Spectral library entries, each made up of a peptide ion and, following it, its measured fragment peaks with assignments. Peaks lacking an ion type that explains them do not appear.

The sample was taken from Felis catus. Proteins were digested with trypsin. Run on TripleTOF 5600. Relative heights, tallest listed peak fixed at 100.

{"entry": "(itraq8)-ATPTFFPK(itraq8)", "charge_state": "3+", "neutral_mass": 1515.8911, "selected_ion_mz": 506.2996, "ions": [[376.246,60,"b1+"],[451.311,100,"y1+"],[459.287,24,"b2-H2O+"],[477.296,48,"b2+"],[548.372,34,"y2+"],[657.376,40,"b4-H2O+"],[675.400,17,"b4+"],[804.461,8,"b5-H2O+"],[822.479,13,"b5+"]]}
Match probability: 0.99

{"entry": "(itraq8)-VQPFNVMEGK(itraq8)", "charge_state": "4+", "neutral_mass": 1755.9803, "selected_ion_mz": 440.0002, "ions": [[101.070,14,"imm Q"],[102.055,9,"imm E"],[104.052,25,"imm M"],[305.209,43,"cleaved tag"],[376.284,14,"a1+"],[404.277,100,"b1+"],[451.314,55,"y1+"],[458.239,13,"int(PFNV)"],[508.332,23,"y2+"],[532.340,66,"b2+"],[619.364,6,"y3-H2O+"],[637.393,13,"y3+"],[768.431,7,"y4+"],[890.495,9,"b5+"]]}
Match probability: 0.99

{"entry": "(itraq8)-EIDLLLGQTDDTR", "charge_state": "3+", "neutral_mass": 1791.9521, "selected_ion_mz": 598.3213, "ions": [[158.093,6,"y1-NH3+"],[175.118,14,"y1+"],[186.087,6,"int(GQ)"],[217.084,3,"int(TD)"],[229.119,4,"int(ID)"],[259.141,3,"y2-NH3+"],[276.167,61,"y2+"],[391.195,9,"y3+"],[406.262,3,"a1+"],[434.251,42,"b1+"],[519.344,3,"a2+"],[547.347,8,"b2+"],[607.261,9,"y5+"],[662.363,100,"b3+"],[718.303,4,"y6-NH3+"],[735.328,4,"y6+"],[747.456,7,"a4+"],[774.341,6,"y7-H2O+"],[775.318,3,"y7-NH3+"],[775.461,27,"b4+"],[792.358,36,"y7+"],[888.520,17,"b5+"],[905.437,16,"y8+"]]}
Match probability: 0.99